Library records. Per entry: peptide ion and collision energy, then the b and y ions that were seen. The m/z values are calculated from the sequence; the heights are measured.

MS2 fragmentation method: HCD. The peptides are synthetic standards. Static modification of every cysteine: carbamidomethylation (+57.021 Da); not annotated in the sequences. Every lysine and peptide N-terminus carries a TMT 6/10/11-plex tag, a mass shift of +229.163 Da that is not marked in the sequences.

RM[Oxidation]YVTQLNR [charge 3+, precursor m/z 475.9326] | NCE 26
• 175.119 — 100 y1
• 193.639 — 12 b1++
• 267.157 — 24 b2++
• 289.162 — 5 y2
• 316.180 — 9 y5++
• 348.689 — 4 b3++
• 398.223 — 12 b4++
• 402.246 — 21 y3
• 448.747 — 11 b5++
• 512.776 — 40 b6++
• 530.305 — 31 y4
• 569.318 — 31 b7++
• 626.339 — 69 b8++
• 631.352 — 76 y5
• 730.421 — 11 y6
• 893.484 — 16 y7

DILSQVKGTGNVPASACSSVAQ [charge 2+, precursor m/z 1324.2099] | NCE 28
• 147.076 — 3 y1
• 218.114 — 4 y2
• 317.182 — 2 y3
• 345.197 — 9 b1
• 404.214 — 2 y4
• 458.281 — 9 b2
• 571.365 — 10 b3
• 651.277 — 6 y6
• 658.397 — 4 b4
• 722.314 — 5 y7
• 786.456 — 13 b5
• 809.346 — 4 y8
• 835.996 — 29 b12++
• 884.522 — 3 b13++
• 885.524 — 12 b6
• 920.041 — 13 b14++
• 963.557 — 13 b15++
• 977.436 — 71 y10
• 999.075 — 18 b16++
• 1076.504 — 6 y11
• 1079.091 — 20 b17++
• 1122.607 — 21 b18++
• 1152.115 — 5 y21++
• 1166.123 — 37 b19++
• 1215.657 — 83 b20++
• 1242.782 — 18 b7
• 1247.568 — 4 y13
• 1251.175 — 100 b21++
• 1299.804 — 4 b8
• 1400.851 — 7 b9
• 1405.638 — 5 y15
• 1571.916 — 10 b11
• 1670.984 — 41 b12
• 1762.896 — 4 y16
• 1839.074 — 3 b14
• 1997.143 — 3 b16

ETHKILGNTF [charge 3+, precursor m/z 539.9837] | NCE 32
• 166.086 — 18 y1
• 267.134 — 18 y2
• 299.163 — 11 b3++
• 359.213 — 5 b1
• 381.177 — 1 y3
• 460.260 — 5 b2
• 477.792 — 74 b4++
• 534.334 — 96 b5++
• 551.282 — 2 y5
• 590.876 — 60 b6++
• 619.387 — 40 b7++
• 676.409 — 100 b8++
• 726.932 — 13 b9++
• 1021.624 — 2 y7

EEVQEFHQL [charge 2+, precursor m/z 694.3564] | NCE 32
• 132.102 — 2 y1
• 260.160 — 20 y2
• 359.213 — 9 b1
• 397.219 — 45 y3
• 488.255 — 19 b2
• 544.288 — 11 y4
• 564.780 — 95 b7++
• 587.324 — 28 b3
• 628.809 — 100 b8++
• 673.330 — 2 y5
• 715.382 — 34 b4
• 801.389 — 1 y6
• 844.425 — 97 b5
• 900.457 — 1 y7
• 991.493 — 99 b6
• 1029.500 — 1 y8
• 1128.552 — 15 b7

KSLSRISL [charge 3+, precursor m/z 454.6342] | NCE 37
• 132.102 — 50 y1
• 219.134 — 79 y2
• 294.218 — 32 b1++
• 332.218 — 4 y3
• 337.734 — 39 b2++
• 394.276 — 100 b3++
• 437.792 — 89 b4++
• 488.319 — 7 y4
• 515.842 — 14 b5++
• 575.351 — 29 y5
• 688.435 — 14 y6
• 775.467 — 36 y7

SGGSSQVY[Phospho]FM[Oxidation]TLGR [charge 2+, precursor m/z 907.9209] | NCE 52
• 175.119 — 88 y1
• 232.140 — 35 y2
• 317.202 — 38 b1
• 345.224 — 100 y3
• 374.224 — 26 b2
• 431.245 — 39 b3
• 446.272 — 19 y4
• 518.277 — 54 b4
• 605.309 — 51 b5
• 733.368 — 97 b6
• 832.436 — 23 b7

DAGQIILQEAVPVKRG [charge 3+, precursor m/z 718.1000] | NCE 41
• 232.140 — 4 y2
• 345.197 — 23 b1
• 393.263 — 17 y5++
• 416.234 — 11 b2
• 442.798 — 3 y6++
• 473.256 — 14 b3
• 478.316 — 10 y7++
• 542.837 — 3 y8++
• 601.314 — 100 b4
• 606.867 — 6 y9++
• 663.409 — 8 y10++
• 714.398 — 94 b5
• 719.951 — 6 y11++
• 785.519 — 54 y5
• 827.482 — 53 b6
• 884.588 — 12 y6
• 940.567 — 17 b7
• 955.625 — 19 y7
• 1068.625 — 7 b8
• 1084.668 — 15 y8
• 1197.668 — 4 b9
• 1212.726 — 18 y9
• 1268.705 — 4 b10
• 1325.810 — 15 y10
• 1438.894 — 9 y11

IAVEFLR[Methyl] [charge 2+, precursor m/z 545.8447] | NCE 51
• 189.135 — 100 y1
• 302.219 — 5 y2
• 339.203 — 2 y5++
• 343.254 — 48 b1
• 414.291 — 84 b2
• 449.287 — 9 y3
• 513.360 — 44 b3
• 578.330 — 2 y4
• 642.402 — 30 b4
• 748.435 — 3 y6
• 789.471 — 1 b5

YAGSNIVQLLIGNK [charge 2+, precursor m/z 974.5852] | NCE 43
• 376.276 — 37 y1
• 393.234 — 64 b1
• 464.271 — 33 b2
• 490.319 — 20 y2
• 521.292 — 21 b3
• 547.340 — 67 y3
• 608.324 — 25 b4
• 660.424 — 29 y4
• 722.367 — 100 b5
• 773.508 — 18 y5
• 835.451 — 49 b6
• 886.592 — 10 y6
• 934.520 — 31 b7
• 1014.651 — 5 y7
• 1062.578 — 30 b8
• 1113.719 — 4 y8
• 1175.662 — 12 b9
• 1288.746 — 5 b10

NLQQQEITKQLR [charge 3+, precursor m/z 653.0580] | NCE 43
• 175.119 — 62 y1
• 288.203 — 10 y2
• 344.213 — 100 b1
• 387.263 — 3 y4++
• 416.262 — 12 y3
• 437.787 — 5 y5++
• 457.297 — 73 b2
• 494.329 — 13 y6++
• 558.851 — 2 y7++
• 585.356 — 64 b3
• 622.880 — 2 y8++
• 686.909 — 2 y9++
• 713.414 — 21 b4
• 750.938 — 5 y10++
• 771.456 — 3 b9++
• 773.519 — 5 y4
• 807.480 — 3 y11++
• 835.486 — 2 b10++
• 841.473 — 14 b5
• 874.567 — 9 y5
• 970.516 — 13 b6
• 987.651 — 7 y6
• 1083.600 — 4 b7
• 1116.694 — 6 y7
• 1184.647 — 3 b8
• 1244.752 — 5 y8
• 1372.811 — 3 y9

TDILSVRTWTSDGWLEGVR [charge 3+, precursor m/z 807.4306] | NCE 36
• 175.119 — 46 y1
• 331.209 — 47 y3
• 446.245 — 40 b2
• 460.251 — 5 y4
• 507.811 — 20 b7++
• 558.335 — 19 b8++
• 559.329 — 16 b3
• 573.336 — 10 y5
• 672.413 — 20 b4
• 701.898 — 6 b10++
• 759.445 — 24 b5
• 802.928 — 100 b12++
• 816.436 — 90 y7
• 831.438 — 42 b13++
• 858.513 — 11 b6
• 924.478 — 35 b14++
• 931.481 — 15 y16++
• 981.020 — 16 b15++
• 988.023 — 44 y17++
• 1018.495 — 20 y9
• 1045.537 — 43 y18++
• 1074.052 — 35 b17++
• 1119.543 — 33 y10
• 1123.586 — 24 b18++
• 1305.622 — 10 y11
• 1406.670 — 10 y12

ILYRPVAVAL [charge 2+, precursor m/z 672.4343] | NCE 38
• 132.102 — 29 y1
• 203.139 — 52 y2
• 302.207 — 3 y3
• 343.254 — 78 b1
• 373.245 — 2 y4
• 436.781 — 4 b5++
• 456.338 — 51 b2
• 472.313 — 35 y5
• 486.316 — 20 b6++
• 521.834 — 72 b7++
• 569.366 — 13 y6
• 571.368 — 100 b8++
• 606.887 — 81 b9++
• 619.402 — 28 b3
• 725.467 — 7 y7
• 775.503 — 11 b4
• 888.530 — 31 y8
• 971.624 — 3 b6
• 1001.614 — 66 y9
• 1042.661 — 11 b7
• 1141.729 — 11 b8
• 1212.767 — 3 b9

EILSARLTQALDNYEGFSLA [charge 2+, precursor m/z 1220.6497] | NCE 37
• 203.139 — 6 y2
• 290.171 — 2 y3
• 359.213 — 34 b1
• 472.297 — 20 b2
• 585.381 — 13 b3
• 656.893 — 11 b10++
• 672.413 — 7 b4
• 713.435 — 10 b11++
• 743.450 — 4 b5
• 770.948 — 100 b12++
• 827.970 — 41 b13++
• 899.551 — 5 b6
• 909.502 — 21 b14++
• 974.023 — 34 b15++
• 1002.534 — 40 b16++
• 1076.068 — 14 b17++
• 1113.683 — 3 b8
• 1119.584 — 11 b18++
• 1241.741 — 5 b9
• 1312.779 — 4 b10
• 1540.890 — 6 b12
• 1654.932 — 3 b13